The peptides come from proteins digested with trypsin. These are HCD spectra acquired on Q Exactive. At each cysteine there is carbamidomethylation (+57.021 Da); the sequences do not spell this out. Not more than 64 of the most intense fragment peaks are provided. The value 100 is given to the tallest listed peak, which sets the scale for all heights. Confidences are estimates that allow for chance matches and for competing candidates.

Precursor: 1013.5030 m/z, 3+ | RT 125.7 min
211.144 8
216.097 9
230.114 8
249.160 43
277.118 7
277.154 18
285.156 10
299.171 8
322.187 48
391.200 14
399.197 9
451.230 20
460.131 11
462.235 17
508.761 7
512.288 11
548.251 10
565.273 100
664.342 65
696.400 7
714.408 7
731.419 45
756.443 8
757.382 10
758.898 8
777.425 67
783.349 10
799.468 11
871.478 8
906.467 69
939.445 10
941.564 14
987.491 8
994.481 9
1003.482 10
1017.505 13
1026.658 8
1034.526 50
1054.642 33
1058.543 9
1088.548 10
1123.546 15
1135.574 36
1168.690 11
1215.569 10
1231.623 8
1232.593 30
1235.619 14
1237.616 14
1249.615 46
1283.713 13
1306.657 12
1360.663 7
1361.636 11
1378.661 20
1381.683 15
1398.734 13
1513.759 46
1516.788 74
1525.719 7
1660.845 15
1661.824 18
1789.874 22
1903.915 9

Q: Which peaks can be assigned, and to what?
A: y2 +FR 322.187, y3 +E 451.230, y4 +N 565.273, y5 +V 664.342, y6 +L 777.425, y7 +E 906.467, y8 +Q 1034.526, y9 +T 1135.574, y10 +N 1249.615, y11 +E 1378.661, y12 +F 1525.719, y20++ 1232.593, y23++ +NAI 1381.683, b2 +YL 277.154, b3 +N 391.200, b4 +A 462.235, b6 +IR 731.419, b8 +PL 941.564, b9 +I 1054.642, b10 +N 1168.690, b11 +D 1283.713, b12 +D 1398.734, b13 +D 1513.759, b13++ 757.382, b14 +F 1660.845, b15 +E 1789.874, b16 +N 1903.915, b21++ 1237.616, y4-NH3 548.251, y8-NH3 1017.505, y8-H2O++ 508.761, y11-NH3 1361.636, b17-NH3++ 994.481, a2 249.160, int PL 211.144, int NT 216.097, int TQ 230.114, int FE 277.118, int LNA 299.171, int NDDD 460.131

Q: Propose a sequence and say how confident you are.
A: YLNAIRPLINDDDFENTQELVNEFR, 99%